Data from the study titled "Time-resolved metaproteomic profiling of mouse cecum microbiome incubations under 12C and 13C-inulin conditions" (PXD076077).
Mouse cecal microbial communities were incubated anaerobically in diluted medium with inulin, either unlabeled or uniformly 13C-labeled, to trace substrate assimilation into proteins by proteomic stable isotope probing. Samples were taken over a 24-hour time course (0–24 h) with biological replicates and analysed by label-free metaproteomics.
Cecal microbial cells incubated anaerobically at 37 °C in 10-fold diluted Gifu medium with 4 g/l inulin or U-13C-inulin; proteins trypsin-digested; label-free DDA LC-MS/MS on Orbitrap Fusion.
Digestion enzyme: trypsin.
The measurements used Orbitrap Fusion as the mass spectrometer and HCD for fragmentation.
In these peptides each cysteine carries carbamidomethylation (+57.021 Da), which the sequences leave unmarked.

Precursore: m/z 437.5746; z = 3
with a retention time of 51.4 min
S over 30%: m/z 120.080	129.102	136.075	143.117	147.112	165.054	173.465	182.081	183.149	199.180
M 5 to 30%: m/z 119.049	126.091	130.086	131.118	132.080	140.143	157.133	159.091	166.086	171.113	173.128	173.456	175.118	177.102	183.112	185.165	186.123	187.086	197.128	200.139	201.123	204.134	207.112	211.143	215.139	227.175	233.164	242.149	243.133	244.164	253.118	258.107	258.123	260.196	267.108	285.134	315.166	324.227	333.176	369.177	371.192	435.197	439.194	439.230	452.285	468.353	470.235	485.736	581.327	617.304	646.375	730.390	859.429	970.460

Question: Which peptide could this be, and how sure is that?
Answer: PLLQEIFHEGK (firm, 99%)

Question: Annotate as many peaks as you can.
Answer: [(120.080, "Imm-F"), (129.102, "y1-H2O"), (130.086, "y1-NH3"), (147.112, "y1"), (183.149, "a2"), (186.123, "y2-H2O"), (204.134, "y2"), (211.143, "b2"), (315.166, "y3-H2O"), (324.227, "b3"), (333.176, "y3"), (371.192, "LQE internal"), (452.285, "b4"), (470.235, "y4"), (485.736, "y8-NH3(2+)"), (581.327, "b5"), (617.304, "y5"), (730.390, "y6"), (859.429, "y7"), (970.460, "y8-NH3")]